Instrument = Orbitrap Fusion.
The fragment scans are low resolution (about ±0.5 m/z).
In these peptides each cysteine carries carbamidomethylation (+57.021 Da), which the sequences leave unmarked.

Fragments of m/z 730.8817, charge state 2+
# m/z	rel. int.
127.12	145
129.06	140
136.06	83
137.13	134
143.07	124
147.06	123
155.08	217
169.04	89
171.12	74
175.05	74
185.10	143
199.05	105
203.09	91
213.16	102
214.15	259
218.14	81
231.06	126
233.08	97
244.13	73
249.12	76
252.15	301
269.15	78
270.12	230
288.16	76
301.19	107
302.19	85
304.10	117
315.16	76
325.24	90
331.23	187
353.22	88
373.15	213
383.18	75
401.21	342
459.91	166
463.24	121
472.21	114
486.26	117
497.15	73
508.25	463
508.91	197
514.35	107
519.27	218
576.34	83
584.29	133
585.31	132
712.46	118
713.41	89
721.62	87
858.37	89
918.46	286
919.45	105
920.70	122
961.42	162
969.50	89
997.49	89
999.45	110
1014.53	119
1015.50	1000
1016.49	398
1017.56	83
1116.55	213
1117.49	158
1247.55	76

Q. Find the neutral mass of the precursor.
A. 1459.749 Da, obtained as 2 × (m/z − 1.00728).

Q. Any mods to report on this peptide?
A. Yep: a heavy SILAC label on K12 and a heavy SILAC label on R13.

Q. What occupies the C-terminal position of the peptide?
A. That is arginine (R).

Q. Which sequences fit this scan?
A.
#1 AAAMTPPEEELK[Label:13C(6)15N(2)]R[Label:13C(6)15N(4)] [0.99]

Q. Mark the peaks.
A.
  185.10 y1+
  918.46 y7+
  459.91 y7++
  1015.50 y8+
  508.25 y8++
  1116.55 y9+
  1247.55 y10+
  143.07 b2+
  214.15 b3+
  997.49 y8-H2O+
  999.45 a10+
  919.45 y7+ M+1
  1016.49 y8+ M+1
  1117.49 y9+ M+1